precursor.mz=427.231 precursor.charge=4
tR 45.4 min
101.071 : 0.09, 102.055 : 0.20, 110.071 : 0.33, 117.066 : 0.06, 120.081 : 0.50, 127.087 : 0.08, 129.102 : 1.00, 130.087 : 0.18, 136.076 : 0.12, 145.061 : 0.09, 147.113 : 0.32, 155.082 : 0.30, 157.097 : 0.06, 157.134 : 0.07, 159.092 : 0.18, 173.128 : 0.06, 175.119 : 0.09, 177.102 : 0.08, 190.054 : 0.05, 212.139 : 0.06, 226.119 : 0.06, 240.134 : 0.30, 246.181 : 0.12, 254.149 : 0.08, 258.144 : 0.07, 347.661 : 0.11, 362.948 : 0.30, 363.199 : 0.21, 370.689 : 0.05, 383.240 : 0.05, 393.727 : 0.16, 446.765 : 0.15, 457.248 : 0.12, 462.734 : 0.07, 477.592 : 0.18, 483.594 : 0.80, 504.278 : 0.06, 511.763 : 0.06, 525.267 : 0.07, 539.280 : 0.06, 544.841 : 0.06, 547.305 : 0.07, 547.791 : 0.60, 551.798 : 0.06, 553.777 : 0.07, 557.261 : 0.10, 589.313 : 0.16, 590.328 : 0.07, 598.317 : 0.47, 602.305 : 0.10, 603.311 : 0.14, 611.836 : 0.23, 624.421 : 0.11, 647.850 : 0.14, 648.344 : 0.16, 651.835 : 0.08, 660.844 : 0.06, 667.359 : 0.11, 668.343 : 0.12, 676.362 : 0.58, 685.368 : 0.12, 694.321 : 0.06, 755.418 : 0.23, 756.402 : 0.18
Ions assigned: 147.113 y1 +K, 246.181 y2 +V, 383.240 y3 +H, 624.421 y5 +KL, 446.765 y7 2+ +HM, 504.278 y8 2+ +D, 547.791 y9 2+ +S, 598.317 y10 2+ +T, 647.850 y11 2+ +V, 676.362 y12 2+ +G, 483.594 y13 3+ +P, 362.948 y13 4+, 145.061 b2 +GS, 258.144 b3 +I, 129.102 y1-H2O, 130.087 y1-NH3, 539.280 y9-NH3 2+, 589.313 y10-H2O 2+, 667.359 y12-H2O 2+, 240.134 b3-H2O, 117.066 a2, 127.087 internal PG-CO, 155.082 internal PG, 157.097 internal GV, 254.149 internal PGV, 557.261 internal PGVTSD, 110.071 imm. H, 363.199 y13 4+ iso1
Likeliest peptide: GSIPGVTSDHMKLHVK (almost certain, 99%)
Modifications: none | Theoretical neutral mass: 1704.8981 Da | Bonds covered: 12 of 15 | Measured neutral mass: 1704.895 Da | Stretches of unproven order: G1-S2, H10-M11, K12-L13

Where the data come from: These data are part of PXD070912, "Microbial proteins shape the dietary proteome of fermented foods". The sample: material: tempeh; extract: SDS lysate, S-Trap tryptic peptides. Proteolysis: trypsin. Tandem mass spectra were obtained on Orbitrap Exploris 480 by means of HCD fragmentation.